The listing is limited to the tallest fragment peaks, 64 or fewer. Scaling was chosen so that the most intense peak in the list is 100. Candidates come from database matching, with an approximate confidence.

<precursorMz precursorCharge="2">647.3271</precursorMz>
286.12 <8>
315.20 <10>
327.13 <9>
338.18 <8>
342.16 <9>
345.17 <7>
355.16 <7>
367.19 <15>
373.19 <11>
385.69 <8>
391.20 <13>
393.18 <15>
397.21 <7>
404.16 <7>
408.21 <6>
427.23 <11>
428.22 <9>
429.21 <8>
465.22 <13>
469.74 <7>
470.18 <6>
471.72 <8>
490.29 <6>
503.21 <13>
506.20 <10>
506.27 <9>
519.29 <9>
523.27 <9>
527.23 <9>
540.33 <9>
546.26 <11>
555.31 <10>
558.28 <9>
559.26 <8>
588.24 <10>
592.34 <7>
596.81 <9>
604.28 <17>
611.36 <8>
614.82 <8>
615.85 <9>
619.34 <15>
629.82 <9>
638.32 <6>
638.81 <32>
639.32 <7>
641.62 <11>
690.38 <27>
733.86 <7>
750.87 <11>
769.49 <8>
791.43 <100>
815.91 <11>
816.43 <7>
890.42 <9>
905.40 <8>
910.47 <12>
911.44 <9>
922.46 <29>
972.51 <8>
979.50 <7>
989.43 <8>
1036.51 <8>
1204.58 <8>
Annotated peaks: 355.16 = b4-NH3, 490.29 = y4, 596.81 = y11^2+, 604.28 = b6, 619.34 = y5, 638.32 = prec-H2O^2+, 638.81 = prec-NH3^2+, 690.38 = y6, 791.43 = y7, 905.40 = b9, 922.46 = y8, 989.43 = b10-NH3, 1036.51 = y9
Putative IDs:
1) TGVNMTAETTLR (99%)
Mods: none; Chemical formula: C52H92N16O20S; Intensity explained: 37%; Bond coverage: 8 of 11; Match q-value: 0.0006; Taxon: Phocaeicola dorei; Neutral mass: 1292.640 Da; Order taken from the database: G2-V3, T10-R12

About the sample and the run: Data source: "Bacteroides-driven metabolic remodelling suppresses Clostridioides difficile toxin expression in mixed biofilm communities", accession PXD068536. The sample comes from Phocaeicola dorei CL02T00C15. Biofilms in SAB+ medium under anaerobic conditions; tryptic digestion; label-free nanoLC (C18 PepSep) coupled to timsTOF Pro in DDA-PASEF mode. Enzyme: trypsin. These spectra were measured on timsTOF Pro.